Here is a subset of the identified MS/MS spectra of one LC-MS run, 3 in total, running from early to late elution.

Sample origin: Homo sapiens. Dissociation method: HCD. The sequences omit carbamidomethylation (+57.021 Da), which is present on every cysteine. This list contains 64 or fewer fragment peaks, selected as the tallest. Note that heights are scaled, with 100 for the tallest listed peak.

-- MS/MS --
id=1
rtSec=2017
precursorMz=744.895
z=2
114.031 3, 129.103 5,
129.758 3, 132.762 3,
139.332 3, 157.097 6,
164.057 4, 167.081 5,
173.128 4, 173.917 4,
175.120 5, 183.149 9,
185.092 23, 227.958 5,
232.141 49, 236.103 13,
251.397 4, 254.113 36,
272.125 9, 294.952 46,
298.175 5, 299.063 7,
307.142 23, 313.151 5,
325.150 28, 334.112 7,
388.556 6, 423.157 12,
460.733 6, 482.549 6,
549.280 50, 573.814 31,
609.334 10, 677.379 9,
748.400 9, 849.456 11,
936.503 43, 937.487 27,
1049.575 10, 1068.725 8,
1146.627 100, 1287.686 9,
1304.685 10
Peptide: SPSAPISTAKPNYR (prob. 0.99)
Theoretical neutral mass: 1487.7732 Da
Backbone bonds with an ion: 10 of 13
Source protein: Pro-interleukin-16 (IL16, Q14005)
Annotation:
157.097 → a2
167.081 → b2-H2O
175.120 → y1
185.092 → b2
254.113 → b3-H2O
272.125 → b3
298.175 → PIS internal
325.150 → b4-H2O
549.280 → y4
573.814 → y10(2+)
609.334 → y11(2+)
677.379 → y5
748.400 → y6
849.456 → y7
936.503 → y8
1049.575 → y9
1146.627 → y10
1287.686 → y12-NH3
1304.685 → y12

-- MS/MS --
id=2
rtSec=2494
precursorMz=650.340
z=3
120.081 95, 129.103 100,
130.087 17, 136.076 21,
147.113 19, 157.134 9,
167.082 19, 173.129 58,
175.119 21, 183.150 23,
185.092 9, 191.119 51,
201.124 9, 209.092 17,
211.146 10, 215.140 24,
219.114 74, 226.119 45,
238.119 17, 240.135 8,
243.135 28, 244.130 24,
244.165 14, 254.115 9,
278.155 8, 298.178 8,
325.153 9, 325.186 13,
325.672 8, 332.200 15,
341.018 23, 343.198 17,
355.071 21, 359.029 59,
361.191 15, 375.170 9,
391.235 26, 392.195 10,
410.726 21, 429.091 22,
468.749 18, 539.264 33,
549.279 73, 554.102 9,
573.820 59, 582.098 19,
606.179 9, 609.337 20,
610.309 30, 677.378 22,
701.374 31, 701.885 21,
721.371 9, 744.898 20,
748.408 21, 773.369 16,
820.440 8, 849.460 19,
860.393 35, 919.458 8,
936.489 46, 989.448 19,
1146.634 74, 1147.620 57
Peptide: FALESPSAPISTAKPNYR (prob. 0.90)
Theoretical neutral mass: 1948.0054 Da
Backbone bonds with an ion: 12 of 17
Source protein: Pro-interleukin-16 (IL16, Q14005)
Annotation:
120.081 → immonium F
136.076 → immonium Y
167.082 → SP-H2O internal
173.129 → IS-CO internal
175.119 → y1
183.150 → PI-CO internal
185.092 → SP internal
191.119 → a2
201.124 → IS internal
211.146 → PI internal
215.140 → LE-CO internal
219.114 → b2
243.135 → LE internal
298.178 → PIS internal
332.200 → b3
375.170 → PNY internal
468.749 → y8(2+)
549.279 → y4
573.820 → y10(2+)
609.337 → y11(2+)
677.378 → y5
701.374 → y13(2+)
744.898 → y14(2+)
748.408 → y6
849.460 → y7
919.458 → y8-NH3
936.489 → y8
1146.634 → y10

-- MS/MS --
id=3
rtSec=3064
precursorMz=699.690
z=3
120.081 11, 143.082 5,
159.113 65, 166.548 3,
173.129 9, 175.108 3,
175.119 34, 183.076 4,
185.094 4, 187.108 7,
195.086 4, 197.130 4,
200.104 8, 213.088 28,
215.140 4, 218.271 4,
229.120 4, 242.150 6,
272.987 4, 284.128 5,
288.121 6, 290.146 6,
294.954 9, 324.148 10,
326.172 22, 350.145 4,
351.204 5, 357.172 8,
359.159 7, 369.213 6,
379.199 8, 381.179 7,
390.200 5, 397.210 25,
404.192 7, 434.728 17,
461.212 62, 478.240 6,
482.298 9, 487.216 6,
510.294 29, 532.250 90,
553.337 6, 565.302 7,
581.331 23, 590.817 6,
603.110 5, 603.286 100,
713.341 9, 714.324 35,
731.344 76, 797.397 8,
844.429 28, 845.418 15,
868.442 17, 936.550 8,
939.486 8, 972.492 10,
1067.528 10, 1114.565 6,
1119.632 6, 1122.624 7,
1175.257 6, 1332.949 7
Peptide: SVPDLALASEAAQLQAAGNDR (prob. 0.99)
Theoretical neutral mass: 2096.0498 Da
Backbone bonds with an ion: 11 of 20
Source protein: Pro-interleukin-16 (IL16, Q14005)
Annotation:
143.082 → AA internal
159.113 → a2
175.119 → y1
185.094 → PD-CO internal
187.108 → b2
197.130 → VP internal
200.104 → AQ internal
213.088 → PD internal
229.120 → DL internal
242.150 → QL internal
288.121 → ASE internal
290.146 → y2
326.172 → PDL internal
357.172 → y7-H2O(2+)
359.159 → ASEA internal
381.179 → b4-H2O
397.210 → PDLA internal
404.192 → y3
461.212 → y4
478.240 → y9-NH3(2+)
510.294 → PDLAL internal
532.250 → y5
565.302 → b6-H2O
581.331 → PDLALA internal
603.286 → y6
713.341 → y7-H2O
714.324 → y7-NH3
731.344 → y7
844.429 → y8
972.492 → y9
1114.565 → y11